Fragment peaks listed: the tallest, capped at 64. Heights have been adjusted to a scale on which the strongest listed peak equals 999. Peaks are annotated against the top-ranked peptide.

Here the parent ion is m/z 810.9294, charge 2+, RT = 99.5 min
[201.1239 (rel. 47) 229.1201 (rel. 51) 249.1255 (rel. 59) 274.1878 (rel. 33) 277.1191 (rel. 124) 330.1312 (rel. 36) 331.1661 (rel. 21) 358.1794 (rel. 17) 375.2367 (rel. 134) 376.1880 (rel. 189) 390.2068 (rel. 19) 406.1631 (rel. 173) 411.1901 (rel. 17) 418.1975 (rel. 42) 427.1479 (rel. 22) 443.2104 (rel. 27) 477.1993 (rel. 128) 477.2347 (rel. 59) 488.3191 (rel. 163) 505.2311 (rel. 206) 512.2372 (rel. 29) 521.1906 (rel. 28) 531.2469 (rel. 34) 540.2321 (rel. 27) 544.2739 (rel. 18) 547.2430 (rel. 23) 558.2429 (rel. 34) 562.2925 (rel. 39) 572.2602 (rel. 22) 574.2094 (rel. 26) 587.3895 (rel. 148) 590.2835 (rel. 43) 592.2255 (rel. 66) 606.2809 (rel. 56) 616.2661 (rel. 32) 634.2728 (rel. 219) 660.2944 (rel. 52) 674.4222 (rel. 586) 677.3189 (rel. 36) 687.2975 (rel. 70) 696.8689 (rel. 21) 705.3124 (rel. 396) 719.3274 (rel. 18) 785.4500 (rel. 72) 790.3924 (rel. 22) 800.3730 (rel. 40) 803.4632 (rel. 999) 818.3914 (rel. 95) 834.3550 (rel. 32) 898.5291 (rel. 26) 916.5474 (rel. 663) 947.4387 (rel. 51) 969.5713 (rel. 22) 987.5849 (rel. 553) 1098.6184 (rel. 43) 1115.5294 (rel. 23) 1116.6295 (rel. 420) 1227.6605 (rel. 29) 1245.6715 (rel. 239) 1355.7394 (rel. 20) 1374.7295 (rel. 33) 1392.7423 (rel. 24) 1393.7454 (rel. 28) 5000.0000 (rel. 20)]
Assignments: 274.1878 = y2+, 375.2367 = y3+, 488.3191 = y4+, 587.3895 = y5+, 674.4222 = y6+, 803.4632 = y7+, 916.5474 = y8+, 987.5849 = y9+, 1116.6295 = y10+, 1245.6715 = y11+, 1392.7423 = y12+, 696.8689 = y12++, 229.1201 = b2+, 376.1880 = b3+, 505.2311 = b4+, 634.2728 = b5+, 705.3124 = b6+, 818.3914 = b7+, 947.4387 = b8+, 785.4500 = y7-H2O+, 898.5291 = y8-H2O+, 969.5713 = y9-H2O+, 1098.6184 = y10-H2O+, 1227.6605 = y11-H2O+, 1374.7295 = y12-H2O+, 358.1794 = b3-H2O+, 616.2661 = b5-H2O+, 687.2975 = b6-H2O+, 1115.5294 = b10-H2O+, 201.1239 = a2+, 477.2347 = a4+, 606.2809 = a5+, 677.3189 = a6+, 249.1255 = FE-CO internal, 277.1191 = FE internal, 330.1312 = EEA internal, 390.2068 = IFE internal, 406.1631 = FEE internal, 477.1993 = FEEA internal, 1393.7454 = y12+ isotope
Call: DIFEEAIESVLTVR, 99%
Chemical formula: C72H117N17O25
Explained intensity: 90%
Backbone bonds with an ion: 11 of 13
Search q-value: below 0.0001

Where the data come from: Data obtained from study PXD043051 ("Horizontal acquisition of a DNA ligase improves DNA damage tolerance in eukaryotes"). The sample was obtained from Adineta vaga. The sample: material: whole animal soluble protein extract. The digest was prepared with trypsin. Instrument for these spectra: timsTOF Pro.